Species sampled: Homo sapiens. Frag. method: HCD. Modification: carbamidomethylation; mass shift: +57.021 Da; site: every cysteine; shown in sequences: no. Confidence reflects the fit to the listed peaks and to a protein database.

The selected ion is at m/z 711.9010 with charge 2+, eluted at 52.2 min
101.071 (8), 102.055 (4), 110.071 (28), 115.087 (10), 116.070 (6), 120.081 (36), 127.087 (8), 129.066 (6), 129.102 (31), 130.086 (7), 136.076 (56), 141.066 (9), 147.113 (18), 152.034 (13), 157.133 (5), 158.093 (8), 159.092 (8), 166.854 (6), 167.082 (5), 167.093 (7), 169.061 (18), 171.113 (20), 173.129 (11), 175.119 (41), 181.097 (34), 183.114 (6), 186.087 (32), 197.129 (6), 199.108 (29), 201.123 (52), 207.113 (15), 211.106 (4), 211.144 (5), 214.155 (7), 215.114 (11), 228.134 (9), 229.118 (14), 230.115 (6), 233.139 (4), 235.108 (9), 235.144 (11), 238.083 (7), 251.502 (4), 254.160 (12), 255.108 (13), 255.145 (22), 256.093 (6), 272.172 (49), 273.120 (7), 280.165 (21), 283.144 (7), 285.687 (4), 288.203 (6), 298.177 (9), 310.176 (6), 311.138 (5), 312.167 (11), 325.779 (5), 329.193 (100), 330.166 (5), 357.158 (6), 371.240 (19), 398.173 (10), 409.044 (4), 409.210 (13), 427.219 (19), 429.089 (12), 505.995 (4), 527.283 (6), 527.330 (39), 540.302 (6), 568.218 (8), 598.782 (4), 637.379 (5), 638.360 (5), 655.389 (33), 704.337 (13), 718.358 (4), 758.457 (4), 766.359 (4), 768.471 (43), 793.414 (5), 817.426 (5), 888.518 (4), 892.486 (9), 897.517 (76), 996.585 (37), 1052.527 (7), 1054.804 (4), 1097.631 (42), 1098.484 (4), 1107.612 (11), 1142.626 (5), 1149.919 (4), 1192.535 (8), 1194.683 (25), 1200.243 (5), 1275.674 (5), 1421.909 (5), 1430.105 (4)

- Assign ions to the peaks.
  175.119 y1 | 272.172 y2 | 371.240 y3 | 527.330 y5 | 655.389 y6 | 768.471 y7 | 897.517 y8 | 996.585 y9 | 1097.631 y10 | 1194.683 y11 | 229.118 b2 | 427.219 b4 | 158.093 y1-NH3 | 254.160 y2-H2O | 255.145 y2-NH3 | 638.360 y6-NH3 | 211.106 b2-H2O | 409.210 b4-H2O | 201.123 a2 | 298.177 a3 | 330.166 int(TVE) | 540.302 int(PTVEL) | 101.071 immonium Q | 102.055 immonium E

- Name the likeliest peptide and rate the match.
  {"DLPTVELQGVVPR": "99%"}

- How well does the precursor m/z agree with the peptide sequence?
  Expected m/z 711.9012; deviation -0.3 ppm.

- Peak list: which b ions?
  b2 and b4.

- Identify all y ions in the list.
  y1, y2, y3, y5, y6, y7, y8, y9, y10 and y11.

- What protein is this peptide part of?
  Coagulation factor XIII A chain (F13A1, P00488), residues 26 to 38.